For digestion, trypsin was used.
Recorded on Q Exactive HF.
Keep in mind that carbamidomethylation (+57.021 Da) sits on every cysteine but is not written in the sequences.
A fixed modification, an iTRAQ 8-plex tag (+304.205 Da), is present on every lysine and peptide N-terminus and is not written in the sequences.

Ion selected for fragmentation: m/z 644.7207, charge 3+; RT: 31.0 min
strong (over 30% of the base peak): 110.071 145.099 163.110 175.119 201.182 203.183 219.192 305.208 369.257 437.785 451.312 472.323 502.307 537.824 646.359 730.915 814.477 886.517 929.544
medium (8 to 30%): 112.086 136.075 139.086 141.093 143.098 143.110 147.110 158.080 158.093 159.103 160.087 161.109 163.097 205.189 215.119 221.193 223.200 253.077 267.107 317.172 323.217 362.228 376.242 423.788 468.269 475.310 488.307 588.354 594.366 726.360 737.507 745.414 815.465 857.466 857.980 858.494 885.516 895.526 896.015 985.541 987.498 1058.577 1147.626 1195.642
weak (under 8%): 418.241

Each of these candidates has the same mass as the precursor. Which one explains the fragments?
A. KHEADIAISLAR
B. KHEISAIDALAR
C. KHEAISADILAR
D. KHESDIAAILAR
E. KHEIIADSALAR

Which one? C, KHEAISADILAR. Match counts for b and y ions: 10 for A, 8 for B, 14 for C, 10 for D and 8 for E.

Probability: 0.99
Annotation: imm. H (110.07), imm. R-NH3 (112.09), y1-NH3 (158.09), y1 (175.12), cleaved tag (305.21), b1++ (369.26), b2++ (437.79), y4 (472.32), b3++ (502.31), b4++ (537.82), b5++ (594.37), b8++ (730.92), b1 (737.51), y7 (745.41), y8 (858.49), y9 (929.54), y10 (1058.58), y11 (1195.64)